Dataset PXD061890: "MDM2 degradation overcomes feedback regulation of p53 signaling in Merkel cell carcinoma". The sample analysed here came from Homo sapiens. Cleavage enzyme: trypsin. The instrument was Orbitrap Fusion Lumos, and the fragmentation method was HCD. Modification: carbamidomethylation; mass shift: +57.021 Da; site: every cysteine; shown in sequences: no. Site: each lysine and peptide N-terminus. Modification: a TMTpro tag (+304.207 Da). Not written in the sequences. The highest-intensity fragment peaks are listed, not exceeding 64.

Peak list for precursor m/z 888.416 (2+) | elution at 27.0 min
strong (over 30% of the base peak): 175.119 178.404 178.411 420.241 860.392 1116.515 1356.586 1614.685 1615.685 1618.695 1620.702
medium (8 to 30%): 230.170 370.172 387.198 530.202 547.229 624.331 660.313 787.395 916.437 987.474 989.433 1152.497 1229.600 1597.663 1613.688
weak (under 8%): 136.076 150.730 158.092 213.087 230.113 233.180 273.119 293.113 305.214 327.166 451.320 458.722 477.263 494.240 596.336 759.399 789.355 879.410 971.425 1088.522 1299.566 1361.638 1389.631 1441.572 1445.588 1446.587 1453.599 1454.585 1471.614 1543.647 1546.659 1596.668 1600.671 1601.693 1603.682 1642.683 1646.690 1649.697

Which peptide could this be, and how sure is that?
- DGFYEAELCPDR: confident

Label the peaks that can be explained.
175.119 (y1+), 387.198 (y3+), 547.229 (y4+), 660.313 (y5+), 789.355 (y6+), 860.392 (y7+), 989.433 (y8+), 1152.497 (y9+), 1299.566 (y10+), 1356.586 (y11+), 420.241 (b1+), 477.263 (b2+), 624.331 (b3+), 787.395 (b4+), 916.437 (b5+), 987.474 (b6+), 1116.515 (b7+), 1229.600 (b8+), 1389.631 (b9+), 158.092 (y1-NH3+), 273.119 (y2-NH3+), 370.172 (y3-NH3+), 530.202 (y4-NH3+), 971.425 (y8-H2O+), 596.336 (a3+), 759.399 (a4+), 1088.522 (a7+), 1361.638 (a9+), 879.410 (precursor-H2O++), 213.087 (internal PD), 293.113 (internal YE), 136.076 (immonium Y), 305.214 (intact tag)

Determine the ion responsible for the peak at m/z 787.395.
The peak at m/z 787.395 is the ion b4+, which here means the first 4 residues (DGFY), charge 1+.

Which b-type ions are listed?
b1, b2, b3, b4, b5, b6, b7, b8 and b9.

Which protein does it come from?
Transcription factor p65 (RELA, Q04206), residues 97 to 108.

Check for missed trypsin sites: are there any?
The peptide contains none.